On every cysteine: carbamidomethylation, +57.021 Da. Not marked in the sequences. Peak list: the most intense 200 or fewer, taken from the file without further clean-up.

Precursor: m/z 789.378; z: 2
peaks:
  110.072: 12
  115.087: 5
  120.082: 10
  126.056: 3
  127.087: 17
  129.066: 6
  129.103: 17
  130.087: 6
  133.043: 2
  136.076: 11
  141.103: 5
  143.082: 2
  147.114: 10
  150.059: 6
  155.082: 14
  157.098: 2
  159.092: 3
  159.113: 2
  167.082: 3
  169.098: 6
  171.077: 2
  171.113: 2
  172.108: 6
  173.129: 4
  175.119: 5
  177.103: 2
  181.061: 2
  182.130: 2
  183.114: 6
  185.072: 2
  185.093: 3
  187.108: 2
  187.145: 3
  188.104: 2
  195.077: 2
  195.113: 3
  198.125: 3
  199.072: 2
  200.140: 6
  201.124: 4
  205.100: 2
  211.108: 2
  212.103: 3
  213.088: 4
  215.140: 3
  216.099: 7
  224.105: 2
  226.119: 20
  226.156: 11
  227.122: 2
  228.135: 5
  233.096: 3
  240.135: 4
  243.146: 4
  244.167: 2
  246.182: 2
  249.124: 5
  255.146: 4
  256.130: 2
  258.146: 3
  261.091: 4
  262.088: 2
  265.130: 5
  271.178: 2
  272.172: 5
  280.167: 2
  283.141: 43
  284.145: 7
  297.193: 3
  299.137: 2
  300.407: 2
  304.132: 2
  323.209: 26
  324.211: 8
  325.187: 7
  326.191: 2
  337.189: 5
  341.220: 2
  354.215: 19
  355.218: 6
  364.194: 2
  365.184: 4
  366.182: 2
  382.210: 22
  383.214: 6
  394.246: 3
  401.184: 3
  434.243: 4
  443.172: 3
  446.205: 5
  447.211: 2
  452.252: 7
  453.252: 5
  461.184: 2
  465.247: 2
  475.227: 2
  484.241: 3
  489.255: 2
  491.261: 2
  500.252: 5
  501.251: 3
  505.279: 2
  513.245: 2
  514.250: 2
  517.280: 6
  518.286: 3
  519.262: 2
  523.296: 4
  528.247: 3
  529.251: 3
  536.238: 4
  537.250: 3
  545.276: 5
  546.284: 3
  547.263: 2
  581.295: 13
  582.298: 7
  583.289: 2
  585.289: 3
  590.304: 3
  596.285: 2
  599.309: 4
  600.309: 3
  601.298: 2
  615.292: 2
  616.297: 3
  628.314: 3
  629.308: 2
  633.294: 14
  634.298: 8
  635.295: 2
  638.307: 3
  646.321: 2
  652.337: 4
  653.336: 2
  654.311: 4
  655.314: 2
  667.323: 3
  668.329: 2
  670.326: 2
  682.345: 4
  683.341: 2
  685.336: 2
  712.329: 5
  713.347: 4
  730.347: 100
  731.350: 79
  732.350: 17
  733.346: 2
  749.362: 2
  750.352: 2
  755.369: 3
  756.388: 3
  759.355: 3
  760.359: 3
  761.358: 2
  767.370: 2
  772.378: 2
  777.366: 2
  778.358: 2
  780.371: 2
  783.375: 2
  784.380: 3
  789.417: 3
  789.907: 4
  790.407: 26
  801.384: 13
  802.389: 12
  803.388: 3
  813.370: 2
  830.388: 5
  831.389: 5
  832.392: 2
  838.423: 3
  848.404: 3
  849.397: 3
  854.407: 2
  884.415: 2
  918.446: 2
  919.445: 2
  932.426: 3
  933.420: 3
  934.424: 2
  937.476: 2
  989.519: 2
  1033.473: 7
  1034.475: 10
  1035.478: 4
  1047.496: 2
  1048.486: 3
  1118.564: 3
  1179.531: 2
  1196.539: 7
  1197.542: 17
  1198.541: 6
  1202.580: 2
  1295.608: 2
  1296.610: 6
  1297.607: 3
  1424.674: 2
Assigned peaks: 150.06 y1 +M, 536.24 y4 +KEE, 633.29 y5 +P, 730.35 y6 +P, 801.38 y7 +A, 932.43 y8 +M, 1033.47 y9 +T, 1196.54 y10 +Y, 1295.61 y11 +V, 712.33 y12 2+ +Q, 155.08 b2 +GP, 283.14 b3 +Q, 382.21 b4 +V, 545.28 b5 +Y, 646.32 b6 +T, 777.37 b7 +M, 848.40 b8 +A, 261.09 y2-H2O, 783.38 y7-H2O, 265.13 b3-H2O, 365.18 b4-NH3, 528.25 b5-NH3, 628.31 b6-H2O, 759.36 b7-H2O, 830.39 b8-H2O, 127.09 a2, 255.15 a3, 354.22 a4, 517.28 a5, 780.37 precursor-H2O 2+, 141.10 int. AP-CO, 169.10 int. AP, 195.11 int. PP, 198.13 int. PQ-CO, 200.14 int. QV-CO, 205.10 int. TM-CO, 226.12 int. PQ, 226.16 int. PK, 228.14 int. QV, 233.10 int. TM, 240.14 int. KE-H2O, 258.15 int. KE, 304.13 int. TMA, 323.21 int. PPK, 325.19 int. PQV, 394.25 int. APPK, 401.18 int. TMAP, 452.25 int. PPKE, 484.24 int. PKEE, 581.30 int. PPKEE, 136.08 imm. Y, 227.12 int. PQ isotope, 284.15 b3 isotope, 324.21 int. PPK isotope, 326.19 int. PQV isotope, 355.22 a4 isotope, 383.21 b4 isotope, 453.25 int. PPKE isotope, 518.29 a5 isotope, 546.28 b5 isotope, 582.30 int. PPKEE isotope, 634.30 y5 isotope, 731.35 y6 isotope, 732.35 y6 2nd isotope, 802.39 y7 isotope, 803.39 y7 2nd isotope, 831.39 b8-H2O isotope, 832.39 b8-H2O 2nd isotope
Leading candidate: GPQVYTMAPPKEEM (confident, 99%)
PTMs: none; Measured neutral mass: 1576.741 Da; Specificity: one end was not made by the enzyme; Residues whose order the peaks leave open: G1-P2, K11-E13

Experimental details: The sample was obtained from Homo sapiens. Protein cleavage by trypsin. MS instrument: Q Exactive | fragmentation: HCD.